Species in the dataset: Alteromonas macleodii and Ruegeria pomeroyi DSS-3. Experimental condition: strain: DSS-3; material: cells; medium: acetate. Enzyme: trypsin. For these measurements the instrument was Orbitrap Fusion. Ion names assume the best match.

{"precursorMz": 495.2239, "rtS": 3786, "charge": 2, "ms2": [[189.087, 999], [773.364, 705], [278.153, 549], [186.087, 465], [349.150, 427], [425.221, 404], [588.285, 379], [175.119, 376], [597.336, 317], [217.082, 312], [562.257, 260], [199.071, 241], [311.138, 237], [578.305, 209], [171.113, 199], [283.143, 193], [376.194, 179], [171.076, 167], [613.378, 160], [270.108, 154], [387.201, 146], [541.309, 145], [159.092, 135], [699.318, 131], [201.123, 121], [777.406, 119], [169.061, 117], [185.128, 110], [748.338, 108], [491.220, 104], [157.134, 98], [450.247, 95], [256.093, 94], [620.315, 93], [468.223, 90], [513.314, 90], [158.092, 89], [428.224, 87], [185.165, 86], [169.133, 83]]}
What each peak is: 278.15 -> y2 | 425.22 -> y3 | 588.29 -> y4 | 773.36 -> y6 | 217.08 -> b2 | 699.32 -> y5-NH3 | 199.07 -> b2-H2O | 256.09 -> b3-H2O | 189.09 -> a2 | 158.09 -> internal GQ-CO | 186.09 -> internal GQ | 283.14 -> internal YF-CO | 311.14 -> internal YF | 349.15 -> internal GQY
Candidates, best first:
1. DTGQYFMK [very strong]
Modifications: none; Formula: C44H64N10O14S; Precursor error: +0.8 ppm; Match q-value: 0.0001; Source protein: DUF1989 domain-containing protein (SPO0365, Q5LXE3); Precursor neutral mass: 988.433 Da